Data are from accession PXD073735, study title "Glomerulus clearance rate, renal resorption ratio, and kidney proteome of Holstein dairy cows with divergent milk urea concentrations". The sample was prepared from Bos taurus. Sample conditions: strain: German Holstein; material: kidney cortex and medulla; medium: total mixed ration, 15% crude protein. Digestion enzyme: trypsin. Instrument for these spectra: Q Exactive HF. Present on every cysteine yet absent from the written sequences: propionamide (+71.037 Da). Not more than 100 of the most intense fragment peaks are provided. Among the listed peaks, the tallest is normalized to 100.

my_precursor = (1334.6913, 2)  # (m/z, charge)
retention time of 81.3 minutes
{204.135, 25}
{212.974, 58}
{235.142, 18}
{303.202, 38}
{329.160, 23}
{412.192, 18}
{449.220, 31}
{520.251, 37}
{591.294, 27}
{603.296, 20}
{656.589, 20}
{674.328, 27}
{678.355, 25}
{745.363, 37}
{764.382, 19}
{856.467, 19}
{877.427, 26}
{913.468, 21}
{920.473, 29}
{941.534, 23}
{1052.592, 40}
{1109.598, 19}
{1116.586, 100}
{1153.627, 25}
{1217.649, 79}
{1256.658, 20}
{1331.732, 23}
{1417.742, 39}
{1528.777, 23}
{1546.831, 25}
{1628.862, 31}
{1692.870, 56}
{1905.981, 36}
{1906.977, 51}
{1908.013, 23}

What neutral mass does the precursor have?
The calculation (m/z − 1.00728) × 2 returns 2667.368 Da.

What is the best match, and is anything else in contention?
YVWAATAGGVFQSITPVEIDM(ox)IVGK
Estimated confidence: firm

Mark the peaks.
m/z 1116.586: y10
m/z 1217.649: y11
m/z 1692.870: y15
m/z 1906.977: y18 M+1
m/z 1052.592: y10-CH4SO
m/z 1417.742: y13
m/z 303.202: y3
m/z 520.251: b4
m/z 745.363: b7-H2O
m/z 1905.981: y18
m/z 449.220: b3
m/z 920.473: y8
m/z 674.328: b6-H2O
m/z 591.294: b5
m/z 877.427: b9
m/z 204.135: y2
m/z 678.355: y6
m/z 1528.777: y14-NH3
m/z 329.160: int WAA
m/z 235.142: a2

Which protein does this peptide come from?
Profilin-2 (PFN2, Q09430), residues 30 to 54.

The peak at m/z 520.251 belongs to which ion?
The peak at m/z 520.251 comes from b4, that is, the first 4 residues (YVWA), charge 1+.

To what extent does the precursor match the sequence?
Error in ppm: +2.3 (calculated m/z 1334.6882).